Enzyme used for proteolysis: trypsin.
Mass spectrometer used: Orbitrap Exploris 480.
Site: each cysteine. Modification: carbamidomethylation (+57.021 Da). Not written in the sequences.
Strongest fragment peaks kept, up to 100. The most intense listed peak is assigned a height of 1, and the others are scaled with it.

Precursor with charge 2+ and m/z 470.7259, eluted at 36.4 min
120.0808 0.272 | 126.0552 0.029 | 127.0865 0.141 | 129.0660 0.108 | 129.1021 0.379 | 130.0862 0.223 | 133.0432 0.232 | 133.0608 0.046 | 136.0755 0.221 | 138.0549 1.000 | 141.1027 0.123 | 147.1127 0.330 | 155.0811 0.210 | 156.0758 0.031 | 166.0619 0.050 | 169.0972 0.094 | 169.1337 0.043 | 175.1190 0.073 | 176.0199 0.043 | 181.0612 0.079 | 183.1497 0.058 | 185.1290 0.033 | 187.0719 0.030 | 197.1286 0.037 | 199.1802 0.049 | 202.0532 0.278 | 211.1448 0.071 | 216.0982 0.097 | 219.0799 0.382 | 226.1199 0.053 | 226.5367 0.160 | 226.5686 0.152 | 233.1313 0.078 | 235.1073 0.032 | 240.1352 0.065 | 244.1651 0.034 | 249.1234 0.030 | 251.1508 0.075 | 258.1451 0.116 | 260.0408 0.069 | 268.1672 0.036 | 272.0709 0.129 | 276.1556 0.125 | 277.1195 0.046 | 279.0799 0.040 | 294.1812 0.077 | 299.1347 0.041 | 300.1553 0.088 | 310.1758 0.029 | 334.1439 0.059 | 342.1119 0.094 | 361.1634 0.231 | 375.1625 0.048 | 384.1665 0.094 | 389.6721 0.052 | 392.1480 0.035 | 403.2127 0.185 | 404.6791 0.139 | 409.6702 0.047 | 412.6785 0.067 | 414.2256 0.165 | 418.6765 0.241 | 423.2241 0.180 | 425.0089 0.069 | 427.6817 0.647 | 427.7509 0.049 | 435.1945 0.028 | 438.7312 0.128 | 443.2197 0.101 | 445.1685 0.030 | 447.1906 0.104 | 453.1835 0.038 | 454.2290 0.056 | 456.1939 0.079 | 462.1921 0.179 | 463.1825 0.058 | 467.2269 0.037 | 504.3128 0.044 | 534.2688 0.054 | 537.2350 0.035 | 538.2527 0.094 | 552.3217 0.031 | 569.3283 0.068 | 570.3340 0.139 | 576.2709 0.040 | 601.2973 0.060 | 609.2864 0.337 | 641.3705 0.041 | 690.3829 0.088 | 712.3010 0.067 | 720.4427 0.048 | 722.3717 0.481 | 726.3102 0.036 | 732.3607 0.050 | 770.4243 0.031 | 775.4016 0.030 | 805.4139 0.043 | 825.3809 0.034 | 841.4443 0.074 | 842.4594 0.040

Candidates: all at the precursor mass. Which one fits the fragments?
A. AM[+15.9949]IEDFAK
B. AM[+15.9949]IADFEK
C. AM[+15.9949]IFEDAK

Choice B (AM[+15.9949]IADFEK). The b and y ion matches total 4 for A, 7 for B and 4 for C.

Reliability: firm
Fragment annotation:
  120.0808 imm(F)
  129.1021 y1-H2O
  130.0862 y1-NH3
  147.1127 y1
  155.0811 b2-CH4SO
  219.0799 b2
  258.1451 y2-H2O
  268.1672 b3-CH4SO
  276.1556 y2
  300.1553 IAD internal
  392.1480 DFE internal
  423.2241 y3
  447.1906 M[+15.9949]IAD internal
  454.2290 b5-CH4SO
  463.1825 ADFE internal
  538.2527 y4
  601.2973 b6-CH4SO
  609.2864 y5
  722.3717 y6
  805.4139 y7-CH4SO